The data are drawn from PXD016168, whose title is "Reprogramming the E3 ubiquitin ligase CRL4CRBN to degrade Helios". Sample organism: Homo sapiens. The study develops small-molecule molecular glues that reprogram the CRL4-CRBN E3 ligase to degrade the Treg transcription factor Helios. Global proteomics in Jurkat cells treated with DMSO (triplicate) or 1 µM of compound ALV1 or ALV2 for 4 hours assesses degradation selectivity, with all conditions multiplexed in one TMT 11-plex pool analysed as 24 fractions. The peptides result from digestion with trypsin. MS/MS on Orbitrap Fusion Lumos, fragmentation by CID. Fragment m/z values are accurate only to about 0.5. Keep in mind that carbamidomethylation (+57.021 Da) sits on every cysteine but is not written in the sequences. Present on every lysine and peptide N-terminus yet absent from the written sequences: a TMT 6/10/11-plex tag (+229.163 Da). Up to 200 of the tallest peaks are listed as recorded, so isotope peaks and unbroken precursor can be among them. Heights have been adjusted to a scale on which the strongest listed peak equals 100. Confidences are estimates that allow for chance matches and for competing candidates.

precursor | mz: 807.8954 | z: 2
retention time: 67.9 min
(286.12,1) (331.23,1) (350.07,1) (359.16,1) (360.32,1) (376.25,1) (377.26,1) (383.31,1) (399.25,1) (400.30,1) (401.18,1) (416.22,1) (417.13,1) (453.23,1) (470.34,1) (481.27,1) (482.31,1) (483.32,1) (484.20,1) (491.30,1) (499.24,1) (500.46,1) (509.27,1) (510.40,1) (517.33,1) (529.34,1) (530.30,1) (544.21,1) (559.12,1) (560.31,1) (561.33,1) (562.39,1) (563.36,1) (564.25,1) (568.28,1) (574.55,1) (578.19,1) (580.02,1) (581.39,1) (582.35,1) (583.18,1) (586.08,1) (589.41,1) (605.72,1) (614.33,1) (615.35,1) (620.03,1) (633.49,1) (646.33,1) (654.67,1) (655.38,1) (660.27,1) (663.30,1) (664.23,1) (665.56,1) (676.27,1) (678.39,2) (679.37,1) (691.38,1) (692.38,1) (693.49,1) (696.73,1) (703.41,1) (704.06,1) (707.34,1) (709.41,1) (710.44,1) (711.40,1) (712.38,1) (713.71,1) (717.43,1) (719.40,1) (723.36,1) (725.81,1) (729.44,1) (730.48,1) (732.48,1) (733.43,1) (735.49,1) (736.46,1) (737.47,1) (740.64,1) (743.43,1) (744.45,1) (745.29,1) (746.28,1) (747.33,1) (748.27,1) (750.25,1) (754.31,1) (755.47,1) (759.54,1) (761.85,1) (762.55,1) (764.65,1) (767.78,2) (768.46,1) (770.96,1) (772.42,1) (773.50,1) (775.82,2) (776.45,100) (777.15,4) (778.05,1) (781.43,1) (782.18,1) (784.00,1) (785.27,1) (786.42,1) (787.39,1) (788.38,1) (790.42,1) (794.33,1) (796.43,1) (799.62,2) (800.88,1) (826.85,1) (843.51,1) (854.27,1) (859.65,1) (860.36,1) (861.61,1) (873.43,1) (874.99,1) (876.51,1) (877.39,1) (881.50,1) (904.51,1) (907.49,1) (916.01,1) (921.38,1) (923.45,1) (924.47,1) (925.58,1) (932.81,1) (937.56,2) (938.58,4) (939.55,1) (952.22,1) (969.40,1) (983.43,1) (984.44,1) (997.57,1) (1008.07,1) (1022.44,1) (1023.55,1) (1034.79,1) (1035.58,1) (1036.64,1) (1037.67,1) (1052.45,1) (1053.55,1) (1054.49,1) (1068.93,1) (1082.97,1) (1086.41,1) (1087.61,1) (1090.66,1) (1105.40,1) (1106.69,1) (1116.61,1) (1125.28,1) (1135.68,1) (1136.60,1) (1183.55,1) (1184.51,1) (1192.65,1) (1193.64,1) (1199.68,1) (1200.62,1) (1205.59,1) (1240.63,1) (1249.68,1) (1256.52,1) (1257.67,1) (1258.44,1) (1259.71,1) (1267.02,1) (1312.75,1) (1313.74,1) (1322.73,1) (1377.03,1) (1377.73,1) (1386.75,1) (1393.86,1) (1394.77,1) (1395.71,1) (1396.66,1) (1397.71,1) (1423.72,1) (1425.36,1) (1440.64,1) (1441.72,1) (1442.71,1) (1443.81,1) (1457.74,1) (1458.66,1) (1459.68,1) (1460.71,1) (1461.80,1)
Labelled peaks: nothing assigned
Interpretation: EGM(+15.99)DMNYIIQR, uncertain
Precursor neutral mass: 1613.776 Da